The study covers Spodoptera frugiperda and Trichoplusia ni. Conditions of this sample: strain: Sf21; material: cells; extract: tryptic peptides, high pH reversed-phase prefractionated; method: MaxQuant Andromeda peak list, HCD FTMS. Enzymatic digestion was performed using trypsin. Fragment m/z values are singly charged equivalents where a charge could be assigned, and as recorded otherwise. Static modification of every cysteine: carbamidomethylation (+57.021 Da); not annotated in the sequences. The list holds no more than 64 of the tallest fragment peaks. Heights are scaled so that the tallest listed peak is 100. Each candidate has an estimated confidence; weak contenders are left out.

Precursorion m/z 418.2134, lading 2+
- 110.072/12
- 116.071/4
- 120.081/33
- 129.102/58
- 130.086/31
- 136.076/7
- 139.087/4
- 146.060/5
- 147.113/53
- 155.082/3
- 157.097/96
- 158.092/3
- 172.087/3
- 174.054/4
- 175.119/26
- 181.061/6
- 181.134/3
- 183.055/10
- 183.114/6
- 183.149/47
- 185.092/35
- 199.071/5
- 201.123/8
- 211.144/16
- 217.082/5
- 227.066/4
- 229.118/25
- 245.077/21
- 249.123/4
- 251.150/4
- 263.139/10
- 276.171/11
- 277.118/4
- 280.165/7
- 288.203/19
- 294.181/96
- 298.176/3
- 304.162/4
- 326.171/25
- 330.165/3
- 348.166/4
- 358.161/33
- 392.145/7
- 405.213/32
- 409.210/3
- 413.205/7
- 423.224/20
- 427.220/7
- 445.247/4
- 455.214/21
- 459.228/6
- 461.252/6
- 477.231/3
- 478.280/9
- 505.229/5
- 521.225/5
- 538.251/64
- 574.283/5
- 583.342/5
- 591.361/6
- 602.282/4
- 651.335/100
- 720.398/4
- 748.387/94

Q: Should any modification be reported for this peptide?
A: None.

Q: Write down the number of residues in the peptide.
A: Peptide length = 7 residues.

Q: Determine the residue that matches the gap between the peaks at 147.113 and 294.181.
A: Here the gap is 147.068, a match for phenylalanine (F) with its residue mass of 147.068.

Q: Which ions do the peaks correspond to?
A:
ion	m/z
imm F	120.08
y1-H2O	129.10
y1-NH3	130.09
y1	147.11
a2	157.10
internal-PL-CO	183.15
b2	185.09
internal-LD-CO	201.12
internal-PL	211.14
internal-DE-CO	217.08
internal-DE-H2O	227.07
internal-LD	229.12
internal-DE	245.08
internal-EF-CO	249.12
y2-H2O	276.17
internal-EF	277.12
b3-H2O	280.17
y2	294.18
b3	298.18
y5(2+)	326.17
internal-LDE	358.16
internal-DEF	392.15
y3-H2O	405.21
precursor-H2O(2+)	409.21
b4	413.21
y3	423.22
internal-PLDE	455.21
internal-LDEF	505.23
y4-NH3	521.23
y4	538.25
internal-PLDEF	602.28
y5	651.34
y6	748.39

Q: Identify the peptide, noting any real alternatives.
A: SPLDEFK
How sure: 99%

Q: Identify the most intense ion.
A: Ion y5 is the peak at m/z 651.335: the last 5 residues (LDEFK), charge 1+.

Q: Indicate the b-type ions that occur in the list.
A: b2, b3 and b4.

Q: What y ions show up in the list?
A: y1, y2, y3, y4, y5 and y6.

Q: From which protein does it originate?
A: Tudor and KH domain-containing protein homolog isoform X1 (LOC118271802, A0A9R0EUJ3, Spodoptera frugiperda), residues 591 to 597; number of other genes with the same peptide: 1.